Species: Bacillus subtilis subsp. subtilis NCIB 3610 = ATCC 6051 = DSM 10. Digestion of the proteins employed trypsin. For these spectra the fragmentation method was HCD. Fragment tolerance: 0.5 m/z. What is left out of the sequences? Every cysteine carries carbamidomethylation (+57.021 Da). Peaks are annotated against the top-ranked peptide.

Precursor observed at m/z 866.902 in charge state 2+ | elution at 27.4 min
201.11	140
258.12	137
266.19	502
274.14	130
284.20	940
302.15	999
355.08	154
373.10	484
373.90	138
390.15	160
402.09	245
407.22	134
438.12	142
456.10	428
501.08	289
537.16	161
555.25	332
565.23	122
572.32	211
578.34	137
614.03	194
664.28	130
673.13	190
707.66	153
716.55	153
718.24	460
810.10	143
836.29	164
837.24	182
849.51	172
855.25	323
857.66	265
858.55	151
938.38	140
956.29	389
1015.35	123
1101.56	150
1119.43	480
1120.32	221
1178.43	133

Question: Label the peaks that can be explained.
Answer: y2+ 284.20, y4+ 456.10, y5+ 555.25, y6+ 718.24, y7+ 855.25, y8+ 956.29, y9+ 1119.43, b3+ 302.15, b4+ 373.10, b5+ 501.08, b6+ 614.03, b9+ 1015.35, b10+ 1178.43, y2-H2O+ 266.19, y4-H2O+ 438.12, y5-H2O+ 537.16, y7-H2O+ 837.24, y8-H2O+ 938.38, b4-H2O+ 355.08, a3+ 274.14, parent-H2O++ 857.66, y9+ iso1 1120.32

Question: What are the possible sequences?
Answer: {"DGEAQLYTHYVGDHK": 0.99}

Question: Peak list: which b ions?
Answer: b3, b4, b5, b6, b9 and b10.

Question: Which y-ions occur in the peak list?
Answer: y2, y4, y5, y6, y7, y8 and y9.

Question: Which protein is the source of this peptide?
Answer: Plipastatin synthase subunit E (ppsE, O31827), residues 904 to 918.

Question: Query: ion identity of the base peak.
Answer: You are looking at b3+ at m/z 302.15, which corresponds to the first 3 residues (DGE), charge 1+.